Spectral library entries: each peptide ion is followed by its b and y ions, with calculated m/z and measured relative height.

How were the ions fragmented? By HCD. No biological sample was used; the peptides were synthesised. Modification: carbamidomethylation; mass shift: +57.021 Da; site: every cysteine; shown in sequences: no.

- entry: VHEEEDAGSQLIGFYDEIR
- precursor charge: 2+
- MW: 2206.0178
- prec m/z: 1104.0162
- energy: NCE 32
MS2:
m/z=175.119 rel_int=29 assignment=y1, m/z=237.135 rel_int=100 assignment=b2, m/z=366.177 rel_int=51 assignment=b3, m/z=417.246 rel_int=31 assignment=y3
m/z=495.220 rel_int=17 assignment=b4, m/z=624.262 rel_int=23 assignment=b5, m/z=739.289 rel_int=40 assignment=b6, m/z=810.326 rel_int=19 assignment=b7
m/z=899.426 rel_int=79 assignment=y7, m/z=1012.510 rel_int=35 assignment=y8, m/z=1054.482 rel_int=36 assignment=y18²⁺, m/z=1125.594 rel_int=28 assignment=y9
m/z=1195.523 rel_int=29 assignment=b11, m/z=1397.706 rel_int=63 assignment=y12, m/z=1468.743 rel_int=44 assignment=y13, m/z=1583.770 rel_int=31 assignment=y14
m/z=1712.813 rel_int=24 assignment=y15, m/z=1841.855 rel_int=32 assignment=y16, m/z=1970.898 rel_int=47 assignment=y17

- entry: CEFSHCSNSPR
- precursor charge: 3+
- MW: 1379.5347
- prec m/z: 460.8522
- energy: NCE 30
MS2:
m/z=175.119 rel_int=20 assignment=y1, m/z=272.172 rel_int=20 assignment=y2, m/z=290.081 rel_int=20 assignment=b2, m/z=359.204 rel_int=15 assignment=y3
m/z=360.658 rel_int=4 assignment=y6²⁺, m/z=429.188 rel_int=66 assignment=y7²⁺, m/z=472.704 rel_int=45 assignment=y8²⁺, m/z=473.247 rel_int=17 assignment=y4
m/z=546.238 rel_int=65 assignment=y9²⁺, m/z=560.279 rel_int=100 assignment=y5, m/z=610.759 rel_int=24 assignment=y10²⁺, m/z=661.240 rel_int=4 assignment=b5
m/z=720.309 rel_int=79 assignment=y6, m/z=857.368 rel_int=11 assignment=y7, m/z=944.400 rel_int=9 assignment=y8

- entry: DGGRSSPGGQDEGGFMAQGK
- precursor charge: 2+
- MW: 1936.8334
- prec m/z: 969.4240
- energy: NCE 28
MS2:
m/z=147.113 rel_int=2 assignment=y1, m/z=204.134 rel_int=21 assignment=y2, m/z=332.193 rel_int=17 assignment=y3, m/z=386.178 rel_int=2 assignment=b4
m/z=403.230 rel_int=20 assignment=y4, m/z=473.210 rel_int=3 assignment=b5, m/z=534.270 rel_int=10 assignment=y5, m/z=560.242 rel_int=24 assignment=b6
m/z=702.792 rel_int=9 assignment=b15²⁺, m/z=738.360 rel_int=3 assignment=y7, m/z=768.313 rel_int=9 assignment=b16²⁺, m/z=795.382 rel_int=14 assignment=y8
m/z=803.831 rel_int=4 assignment=b17²⁺, m/z=867.860 rel_int=8 assignment=b18²⁺, m/z=883.400 rel_int=4 assignment=y18²⁺, m/z=896.371 rel_int=8 assignment=b19²⁺
m/z=899.397 rel_int=9 assignment=b10, m/z=911.910 rel_int=100 assignment=y19²⁺, m/z=924.424 rel_int=31 assignment=y9, m/z=1014.424 rel_int=29 assignment=b11
m/z=1039.451 rel_int=3 assignment=y10, m/z=1143.466 rel_int=15 assignment=b12, m/z=1257.509 rel_int=3 assignment=b14, m/z=1378.606 rel_int=14 assignment=y14
m/z=1404.578 rel_int=10 assignment=b15, m/z=1535.618 rel_int=11 assignment=b16, m/z=1606.655 rel_int=11 assignment=b17

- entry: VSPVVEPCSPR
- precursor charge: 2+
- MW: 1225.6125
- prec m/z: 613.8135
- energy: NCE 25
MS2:
m/z=175.119 rel_int=1 assignment=y1, m/z=187.108 rel_int=2 assignment=b2, m/z=272.172 rel_int=1 assignment=y2, m/z=284.160 rel_int=2 assignment=b3
m/z=308.647 rel_int=1 assignment=y5²⁺, m/z=359.204 rel_int=1 assignment=y3, m/z=383.229 rel_int=4 assignment=b4, m/z=422.703 rel_int=1 assignment=y7²⁺
m/z=472.237 rel_int=1 assignment=y8²⁺, m/z=482.297 rel_int=3 assignment=b5, m/z=519.234 rel_int=1 assignment=y4, m/z=520.763 rel_int=100 assignment=y9²⁺
m/z=564.279 rel_int=7 assignment=y10²⁺, m/z=611.340 rel_int=3 assignment=b6, m/z=616.287 rel_int=16 assignment=y5, m/z=745.330 rel_int=11 assignment=y6
m/z=844.398 rel_int=16 assignment=y7, m/z=943.467 rel_int=2 assignment=y8, m/z=955.455 rel_int=1 assignment=b9, m/z=1040.519 rel_int=4 assignment=y9
m/z=1127.551 rel_int=1 assignment=y10

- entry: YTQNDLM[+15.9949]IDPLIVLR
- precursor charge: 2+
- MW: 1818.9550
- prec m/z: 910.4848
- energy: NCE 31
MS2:
m/z=175.119 rel_int=9 assignment=y1, m/z=265.118 rel_int=4 assignment=b2, m/z=288.203 rel_int=12 assignment=y2, m/z=387.271 rel_int=27 assignment=y3
m/z=393.177 rel_int=3 assignment=b3, m/z=500.355 rel_int=7 assignment=y4, m/z=507.220 rel_int=3 assignment=b4, m/z=543.323 rel_int=1 assignment=y9²⁺
m/z=599.865 rel_int=1 assignment=y10²⁺, m/z=613.440 rel_int=2 assignment=y5, m/z=622.247 rel_int=7 assignment=b5, m/z=710.492 rel_int=100 assignment=y6
m/z=735.331 rel_int=2 assignment=b6, m/z=778.429 rel_int=1 assignment=y13²⁺, m/z=825.519 rel_int=29 assignment=y7, m/z=882.366 rel_int=2 assignment=b7
m/z=938.603 rel_int=27 assignment=y8, m/z=995.450 rel_int=1 assignment=b8, m/z=1085.639 rel_int=19 assignment=y9, m/z=1110.477 rel_int=1 assignment=b9
m/z=1198.723 rel_int=8 assignment=y10, m/z=1313.750 rel_int=7 assignment=y11, m/z=1427.793 rel_int=7 assignment=y12, m/z=1555.851 rel_int=1 assignment=y13

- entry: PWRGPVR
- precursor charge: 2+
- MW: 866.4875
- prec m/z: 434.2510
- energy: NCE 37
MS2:
m/z=175.119 rel_int=100 assignment=y1, m/z=284.139 rel_int=17 assignment=b2, m/z=292.685 rel_int=8 assignment=y5²⁺, m/z=371.240 rel_int=6 assignment=y3
m/z=385.725 rel_int=8 assignment=y6²⁺, m/z=428.262 rel_int=52 assignment=y4, m/z=440.240 rel_int=14 assignment=b3, m/z=594.315 rel_int=4 assignment=b5
m/z=693.383 rel_int=14 assignment=b6

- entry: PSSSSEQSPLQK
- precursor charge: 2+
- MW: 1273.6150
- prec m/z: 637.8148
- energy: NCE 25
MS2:
m/z=147.113 rel_int=44 assignment=y1, m/z=185.092 rel_int=79 assignment=b2, m/z=272.124 rel_int=28 assignment=b3, m/z=275.171 rel_int=32 assignment=y2
m/z=359.156 rel_int=30 assignment=b4, m/z=485.308 rel_int=77 assignment=y4, m/z=545.772 rel_int=17 assignment=y10²⁺, m/z=572.340 rel_int=67 assignment=y5
m/z=575.231 rel_int=32 assignment=b6, m/z=700.399 rel_int=49 assignment=y6, m/z=703.289 rel_int=48 assignment=b7, m/z=790.321 rel_int=52 assignment=b8
m/z=829.441 rel_int=23 assignment=y7, m/z=916.473 rel_int=64 assignment=y8, m/z=1003.505 rel_int=44 assignment=y9, m/z=1090.537 rel_int=100 assignment=y10
m/z=1128.517 rel_int=36 assignment=b11, m/z=1177.570 rel_int=93 assignment=y11

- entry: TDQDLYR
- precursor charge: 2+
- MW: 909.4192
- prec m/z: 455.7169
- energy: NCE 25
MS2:
m/z=175.119 rel_int=21 assignment=y1, m/z=217.082 rel_int=50 assignment=b2, m/z=338.182 rel_int=34 assignment=y2, m/z=345.140 rel_int=15 assignment=b3
m/z=347.680 rel_int=15 assignment=y5²⁺, m/z=405.193 rel_int=15 assignment=y6²⁺, m/z=451.266 rel_int=33 assignment=y3, m/z=460.167 rel_int=8 assignment=b4
m/z=566.293 rel_int=90 assignment=y4, m/z=573.251 rel_int=2 assignment=b5, m/z=694.352 rel_int=100 assignment=y5, m/z=809.379 rel_int=47 assignment=y6

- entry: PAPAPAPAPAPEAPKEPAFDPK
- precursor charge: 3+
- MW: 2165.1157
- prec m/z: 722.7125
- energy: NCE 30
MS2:
m/z=147.113 rel_int=7 assignment=y1, m/z=169.097 rel_int=75 assignment=b2, m/z=180.100 rel_int=1 assignment=y3²⁺, m/z=244.166 rel_int=100 assignment=y2
m/z=266.150 rel_int=28 assignment=b3, m/z=337.187 rel_int=71 assignment=b4, m/z=359.193 rel_int=3 assignment=y3, m/z=434.240 rel_int=3 assignment=b5
m/z=505.277 rel_int=16 assignment=b6, m/z=514.774 rel_int=2 assignment=y9²⁺, m/z=550.293 rel_int=4 assignment=y10²⁺, m/z=602.330 rel_int=1 assignment=b7
m/z=663.340 rel_int=16 assignment=y12²⁺, m/z=673.367 rel_int=10 assignment=b8, m/z=674.351 rel_int=12 assignment=y6, m/z=698.859 rel_int=2 assignment=y13²⁺
m/z=746.893 rel_int=2 assignment=b16²⁺, m/z=747.385 rel_int=36 assignment=y14²⁺, m/z=782.904 rel_int=5 assignment=y15²⁺, m/z=803.393 rel_int=3 assignment=y7
m/z=831.430 rel_int=52 assignment=y16²⁺, m/z=841.457 rel_int=4 assignment=b10, m/z=866.949 rel_int=10 assignment=y17²⁺, m/z=915.475 rel_int=34 assignment=y18²⁺
m/z=931.488 rel_int=2 assignment=y8, m/z=950.994 rel_int=5 assignment=y19²⁺, m/z=961.986 rel_int=5 assignment=b20²⁺, m/z=999.520 rel_int=7 assignment=y20²⁺
m/z=1028.541 rel_int=8 assignment=y9, m/z=1067.552 rel_int=1 assignment=b12, m/z=1099.578 rel_int=2 assignment=y10, m/z=1138.589 rel_int=3 assignment=b13
m/z=1325.674 rel_int=10 assignment=y12, m/z=1396.711 rel_int=1 assignment=y13, m/z=1493.763 rel_int=7 assignment=y14

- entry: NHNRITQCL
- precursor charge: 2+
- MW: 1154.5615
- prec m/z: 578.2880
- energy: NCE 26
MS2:
m/z=252.109 rel_int=54 assignment=b2, m/z=292.133 rel_int=74 assignment=y2, m/z=368.696 rel_int=6 assignment=b6²⁺, m/z=420.191 rel_int=10 assignment=y3
m/z=432.725 rel_int=33 assignment=b7²⁺, m/z=512.741 rel_int=100 assignment=b8²⁺, m/z=521.267 rel_int=47 assignment=y8²⁺, m/z=522.253 rel_int=26 assignment=b4
m/z=635.337 rel_int=29 assignment=b5, m/z=736.385 rel_int=21 assignment=b6, m/z=790.424 rel_int=16 assignment=y6, m/z=864.443 rel_int=60 assignment=b7
m/z=904.467 rel_int=96 assignment=y7

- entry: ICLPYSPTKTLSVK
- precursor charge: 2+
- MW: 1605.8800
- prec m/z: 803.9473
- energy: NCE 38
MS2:
m/z=147.113 rel_int=21 assignment=y1, m/z=246.181 rel_int=4 assignment=y2, m/z=274.122 rel_int=100 assignment=b2, m/z=333.213 rel_int=5 assignment=y3
m/z=387.206 rel_int=7 assignment=b3, m/z=437.274 rel_int=4 assignment=y8²⁺, m/z=480.790 rel_int=6 assignment=y9²⁺, m/z=547.345 rel_int=14 assignment=y5
m/z=610.848 rel_int=13 assignment=y11²⁺, m/z=675.440 rel_int=6 assignment=y6, m/z=873.540 rel_int=32 assignment=y8, m/z=960.572 rel_int=24 assignment=y9
m/z=1123.636 rel_int=13 assignment=y10, m/z=1220.688 rel_int=43 assignment=y11, m/z=1333.773 rel_int=4 assignment=y12, m/z=1460.782 rel_int=4 assignment=b13

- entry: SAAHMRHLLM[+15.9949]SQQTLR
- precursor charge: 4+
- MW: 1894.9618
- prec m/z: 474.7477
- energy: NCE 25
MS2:
m/z=159.076 rel_int=5 assignment=b2, m/z=175.119 rel_int=16 assignment=y1, m/z=288.203 rel_int=16 assignment=y2, m/z=339.852 rel_int=4 assignment=b9³⁺
m/z=388.864 rel_int=51 assignment=b10³⁺, m/z=389.251 rel_int=71 assignment=y3, m/z=396.190 rel_int=3 assignment=b7²⁺, m/z=417.874 rel_int=24 assignment=b11³⁺
m/z=452.732 rel_int=21 assignment=b8²⁺, m/z=460.561 rel_int=20 assignment=b12³⁺, m/z=503.247 rel_int=5 assignment=b13³⁺, m/z=509.274 rel_int=44 assignment=b9²⁺
m/z=517.309 rel_int=100 assignment=y4, m/z=574.624 rel_int=4 assignment=b15³⁺, m/z=579.971 rel_int=5 assignment=y14³⁺, m/z=582.792 rel_int=48 assignment=b10²⁺
m/z=626.308 rel_int=45 assignment=b11²⁺, m/z=690.337 rel_int=33 assignment=b12²⁺, m/z=732.400 rel_int=3 assignment=y6, m/z=754.366 rel_int=5 assignment=b13²⁺

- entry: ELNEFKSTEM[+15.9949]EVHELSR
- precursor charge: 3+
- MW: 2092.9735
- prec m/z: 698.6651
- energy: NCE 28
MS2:
m/z=175.119 rel_int=10 assignment=y1, m/z=243.134 rel_int=24 assignment=b2, m/z=262.151 rel_int=6 assignment=y2, m/z=321.172 rel_int=47 assignment=y5²⁺
m/z=357.177 rel_int=17 assignment=b3, m/z=370.706 rel_int=27 assignment=y6²⁺, m/z=375.235 rel_int=26 assignment=y3, m/z=435.227 rel_int=4 assignment=y7²⁺
m/z=486.219 rel_int=16 assignment=b4, m/z=504.278 rel_int=43 assignment=y4, m/z=508.745 rel_int=20 assignment=y8²⁺, m/z=573.266 rel_int=4 assignment=y9²⁺
m/z=623.790 rel_int=13 assignment=y10²⁺, m/z=633.288 rel_int=6 assignment=b5, m/z=641.337 rel_int=100 assignment=y5, m/z=667.306 rel_int=77 assignment=y11²⁺
m/z=731.354 rel_int=58 assignment=y12²⁺, m/z=740.405 rel_int=22 assignment=y6, m/z=795.859 rel_int=9 assignment=b13²⁺, m/z=804.888 rel_int=58 assignment=y13²⁺
m/z=860.380 rel_int=19 assignment=b14²⁺, m/z=869.409 rel_int=35 assignment=y14²⁺, m/z=926.431 rel_int=69 assignment=y15²⁺, m/z=1078.505 rel_int=4 assignment=b9

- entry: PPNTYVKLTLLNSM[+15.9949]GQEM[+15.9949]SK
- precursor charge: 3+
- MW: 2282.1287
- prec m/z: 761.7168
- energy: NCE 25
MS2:
m/z=147.113 rel_int=19 assignment=y1, m/z=234.145 rel_int=22 assignment=y2, m/z=381.180 rel_int=15 assignment=y3, m/z=457.261 rel_int=14 assignment=b8²⁺
m/z=507.785 rel_int=8 assignment=b9²⁺, m/z=522.210 rel_int=16 assignment=y9²⁺, m/z=564.327 rel_int=18 assignment=b10²⁺, m/z=573.267 rel_int=12 assignment=b5
m/z=578.752 rel_int=15 assignment=y10²⁺, m/z=620.869 rel_int=60 assignment=b11²⁺, m/z=672.335 rel_int=79 assignment=b6, m/z=677.890 rel_int=25 assignment=b12²⁺
m/z=695.303 rel_int=54 assignment=y6, m/z=721.406 rel_int=14 assignment=b13²⁺, m/z=800.430 rel_int=14 assignment=b7, m/z=823.435 rel_int=9 assignment=b15²⁺
m/z=842.338 rel_int=35 assignment=y7, m/z=887.464 rel_int=19 assignment=b16²⁺, m/z=913.514 rel_int=20 assignment=b8, m/z=929.370 rel_int=67 assignment=y8
m/z=951.985 rel_int=15 assignment=b17²⁺, m/z=1025.503 rel_int=10 assignment=b18²⁺, m/z=1043.413 rel_int=100 assignment=y9, m/z=1045.019 rel_int=10 assignment=y18²⁺
m/z=1093.545 rel_int=27 assignment=y19²⁺, m/z=1156.497 rel_int=40 assignment=y10, m/z=1269.581 rel_int=8 assignment=y11, m/z=1370.629 rel_int=8 assignment=y12